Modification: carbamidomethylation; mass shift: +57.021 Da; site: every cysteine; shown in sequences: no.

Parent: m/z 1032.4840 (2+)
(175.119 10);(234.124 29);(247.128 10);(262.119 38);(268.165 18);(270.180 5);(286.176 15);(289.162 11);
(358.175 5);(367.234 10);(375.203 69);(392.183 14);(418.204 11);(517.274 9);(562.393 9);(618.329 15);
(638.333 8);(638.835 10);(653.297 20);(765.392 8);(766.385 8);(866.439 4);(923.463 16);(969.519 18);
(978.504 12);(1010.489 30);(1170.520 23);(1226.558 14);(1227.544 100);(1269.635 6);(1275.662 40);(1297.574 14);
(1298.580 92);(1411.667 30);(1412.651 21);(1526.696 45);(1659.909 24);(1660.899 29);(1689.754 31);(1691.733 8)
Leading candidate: NFLYDIAGCSGTFTVQ(+0.98)NR
Assignment confidence: 0.85
Other possibilities: none of these - 0.15
Bonds covered: 16 of 17
Source protein: GMP synthase [glutamine-hydrolyzing] (GMPS, P49915)
Residues: 205-222
Precursor neutral mass: 2062.953 Da
Residues whose order the peaks leave open: N1-F2
Explained peaks: 175.119 y1, 234.124 a2, 262.119 b2, 289.162 y2, 358.175 b3-NH3, 375.203 b3, 392.183 LYD internal, 418.204 y3, 517.274 y4, 618.329 y5, 653.297 b5, 765.392 y6, 766.385 b6, 866.439 y7, 923.463 y8, 1010.489 y9, 1170.520 y10, 1227.544 y11, 1298.580 y12, 1411.667 y13, 1526.696 y14, 1689.754 y15

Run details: Species of origin: Homo sapiens. Recorded for this sample: strain: NB4; material: cells; medium: RPMI-1640; method: label-free nanoLC-MS/MS, Q Exactive, Top10 HCD. The peptides come from proteins digested with trypsin. Fragmented using HCD.